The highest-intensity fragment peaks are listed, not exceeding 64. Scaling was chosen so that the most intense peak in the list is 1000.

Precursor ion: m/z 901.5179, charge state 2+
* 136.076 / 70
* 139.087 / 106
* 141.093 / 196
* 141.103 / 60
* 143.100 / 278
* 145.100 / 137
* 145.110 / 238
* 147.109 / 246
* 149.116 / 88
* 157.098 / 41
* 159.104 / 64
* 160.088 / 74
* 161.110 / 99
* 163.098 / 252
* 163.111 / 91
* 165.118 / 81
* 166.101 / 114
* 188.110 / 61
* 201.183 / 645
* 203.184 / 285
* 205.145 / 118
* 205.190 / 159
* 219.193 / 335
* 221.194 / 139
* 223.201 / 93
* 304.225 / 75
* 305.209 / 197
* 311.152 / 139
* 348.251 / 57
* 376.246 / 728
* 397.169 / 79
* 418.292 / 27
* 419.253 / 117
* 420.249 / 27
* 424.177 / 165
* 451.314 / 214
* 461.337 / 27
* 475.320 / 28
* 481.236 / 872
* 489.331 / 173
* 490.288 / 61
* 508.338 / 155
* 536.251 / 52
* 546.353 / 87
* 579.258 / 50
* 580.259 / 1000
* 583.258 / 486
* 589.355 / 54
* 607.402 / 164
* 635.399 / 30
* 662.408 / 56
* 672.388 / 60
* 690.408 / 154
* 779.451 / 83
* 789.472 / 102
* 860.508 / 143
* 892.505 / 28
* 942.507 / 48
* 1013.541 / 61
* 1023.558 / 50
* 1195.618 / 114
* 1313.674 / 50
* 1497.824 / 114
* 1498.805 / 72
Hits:
* [iTRAQ8plex]-ALGGSVAYGDVGK[iTRAQ8plex] (99%)
PTMs: an iTRAQ 8-plex tag on the N-terminus and an iTRAQ 8-plex tag on K13 | Calculated mass: 1801.0195 Da | Precursor error: +1.0 ppm | Matched intensity: 27% | Bonds covered: 10 of 12 | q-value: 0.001 | Organism: Microcystis aeruginosa | Neutral mass: 1801.021 Da | Stretches of unproven order: G4-S5, G9-D10
Identified fragments:
136.08 immonium Y
305.21 cleaved tag
348.25 a1
376.25 b1
451.31 y1
461.34 a2
489.33 b2
508.34 y2
546.35 b3
607.40 y3
662.41 a5
672.39 b5-H2O
690.41 b5
779.45 y5
789.47 b6
860.51 b7
892.51 prec-H2O 2+
942.51 y6
1013.54 y7
1023.56 b8
1195.62 b10
1313.67 y11

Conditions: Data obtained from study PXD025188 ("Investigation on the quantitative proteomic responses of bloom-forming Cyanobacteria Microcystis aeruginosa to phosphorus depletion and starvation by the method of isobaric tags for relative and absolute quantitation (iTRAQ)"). The specimen is from Microcystis aeruginosa. Experimental condition: strain: FACHB-905; material: cells; medium: BG-11 with varied phosphorus; time: 7 days; mixed conditions: phosphorus 5.4 mg/L (2 replicates), 0.054 mg/L (3 replicates), 0 mg/L (3 replicates); fraction: SCX fraction 7. The digest was prepared with trypsin. Instrument: Q Exactive HF (fragmentation by HCD).